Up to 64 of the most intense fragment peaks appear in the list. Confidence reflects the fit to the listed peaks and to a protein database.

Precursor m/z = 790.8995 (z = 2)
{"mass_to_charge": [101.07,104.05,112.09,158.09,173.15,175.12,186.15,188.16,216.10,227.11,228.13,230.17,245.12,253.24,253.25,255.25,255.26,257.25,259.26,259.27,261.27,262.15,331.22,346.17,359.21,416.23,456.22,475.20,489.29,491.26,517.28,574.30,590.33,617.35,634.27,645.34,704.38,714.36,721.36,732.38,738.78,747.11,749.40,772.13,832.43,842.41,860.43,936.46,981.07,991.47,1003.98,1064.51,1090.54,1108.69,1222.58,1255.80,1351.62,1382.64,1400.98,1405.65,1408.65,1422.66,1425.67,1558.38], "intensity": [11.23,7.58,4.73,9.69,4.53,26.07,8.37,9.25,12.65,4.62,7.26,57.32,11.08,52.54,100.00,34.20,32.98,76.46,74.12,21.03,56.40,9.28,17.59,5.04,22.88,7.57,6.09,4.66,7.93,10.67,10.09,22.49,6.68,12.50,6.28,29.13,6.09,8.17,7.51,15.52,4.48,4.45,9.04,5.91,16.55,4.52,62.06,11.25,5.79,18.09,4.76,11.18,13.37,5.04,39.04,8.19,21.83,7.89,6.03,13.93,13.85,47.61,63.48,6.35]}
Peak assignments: 860.43: b7+, 230.17: tag ion, 1222.58: y12+, 645.34: b5+, 175.12: y1+, 359.21: b1+, 574.30: b4+, 991.47: b8+, 331.22: a1+, 832.43: a7+, 732.38: b6+, 1090.54: b9+, 216.10: internal-GTG, 617.35: a5+, 936.46: y8+, 101.07: imm Q, 1064.51: y10+, 245.12: y2-NH3+, 491.26: y4+, 517.28: b3+, 158.09: y1-NH3+, 262.15: y2+, 714.36: b6-H2O+, 489.29: a3+, 104.05: imm M, 416.23: b2+, 721.36: y6+, 590.33: y5+, 704.38: a6+, 346.17: y3-NH3+, 112.09: imm R-NH3, 842.41: b7-H2O+
Matches: {"[TMT6plex]-EGTGASQMVQTSR": "99%"}
Elemental formula: C60[13C]4H110N19[15N]O24S | Calculated monoisotopic mass: 1579.7827 Da | Explained intensity: 41% | Bond coverage: 11 of 12 | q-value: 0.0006 | Neutral mass: 1579.784 Da | Residues whose order the peaks leave open: Q10-T11

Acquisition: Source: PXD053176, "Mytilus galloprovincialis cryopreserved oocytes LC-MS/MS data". Species: Mytilus galloprovincialis. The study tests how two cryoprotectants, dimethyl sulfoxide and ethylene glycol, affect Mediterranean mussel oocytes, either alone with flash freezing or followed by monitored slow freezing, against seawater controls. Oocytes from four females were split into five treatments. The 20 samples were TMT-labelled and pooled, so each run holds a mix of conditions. Experimental condition: material: oocytes; multiplexed conditions: seawater control, DMSO 1.5 M, ethylene glycol 1.5 M, each cryoprotectant with flash freezing or monitored slow freezing; fraction: 2. Protein cleavage by trypsin. Acquired on LTQ Orbitrap Elite.